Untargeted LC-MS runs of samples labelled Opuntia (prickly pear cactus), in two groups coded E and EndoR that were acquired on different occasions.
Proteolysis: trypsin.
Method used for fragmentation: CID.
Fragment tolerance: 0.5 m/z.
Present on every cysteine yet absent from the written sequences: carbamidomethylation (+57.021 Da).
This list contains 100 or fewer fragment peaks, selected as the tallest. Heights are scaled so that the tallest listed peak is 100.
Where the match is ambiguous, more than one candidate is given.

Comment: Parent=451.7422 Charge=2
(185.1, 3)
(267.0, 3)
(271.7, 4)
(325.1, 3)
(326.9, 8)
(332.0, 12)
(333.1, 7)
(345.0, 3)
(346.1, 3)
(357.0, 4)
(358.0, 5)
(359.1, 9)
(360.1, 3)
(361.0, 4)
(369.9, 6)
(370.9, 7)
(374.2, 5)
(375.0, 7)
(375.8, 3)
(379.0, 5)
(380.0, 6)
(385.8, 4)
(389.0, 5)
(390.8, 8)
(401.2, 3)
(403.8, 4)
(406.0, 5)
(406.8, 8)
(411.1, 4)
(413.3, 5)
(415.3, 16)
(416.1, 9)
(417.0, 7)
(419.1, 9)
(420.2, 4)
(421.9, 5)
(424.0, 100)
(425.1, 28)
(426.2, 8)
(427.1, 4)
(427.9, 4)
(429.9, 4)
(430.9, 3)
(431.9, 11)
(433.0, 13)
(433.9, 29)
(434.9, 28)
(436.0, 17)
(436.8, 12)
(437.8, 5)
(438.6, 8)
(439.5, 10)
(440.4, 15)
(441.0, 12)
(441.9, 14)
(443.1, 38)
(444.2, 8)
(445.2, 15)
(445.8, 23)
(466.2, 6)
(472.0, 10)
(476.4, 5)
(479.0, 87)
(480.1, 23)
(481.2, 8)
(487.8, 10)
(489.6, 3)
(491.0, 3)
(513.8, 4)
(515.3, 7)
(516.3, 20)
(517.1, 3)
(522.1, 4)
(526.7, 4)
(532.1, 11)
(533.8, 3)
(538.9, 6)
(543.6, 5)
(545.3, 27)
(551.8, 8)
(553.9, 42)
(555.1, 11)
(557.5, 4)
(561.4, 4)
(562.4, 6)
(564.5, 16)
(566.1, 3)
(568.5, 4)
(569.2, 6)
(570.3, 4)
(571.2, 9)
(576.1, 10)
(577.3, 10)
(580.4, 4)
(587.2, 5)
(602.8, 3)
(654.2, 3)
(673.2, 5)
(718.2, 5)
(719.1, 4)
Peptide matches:
* AIFFPPPN [fairly high]
Calculated monoisotopic mass: 901.4698 Da
Precursor error: +0.1 ppm
Share of listed intensity explained: 28%
Bond coverage: 5 of 7
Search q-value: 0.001
Precursor neutral mass: 901.470 Da
Termini: one end was not made by the enzyme
Order not shown by the fragments: A1-I2, P7-N8
Peaks accounted for: 326.9 y3 | 424.0 y4 | 571.2 y5 | 718.2 y6 | 332.0 b3 | 479.0 b4 | 576.1 b5 | 673.2 b6 | 425.1 y4 isotope | 480.1 b4 isotope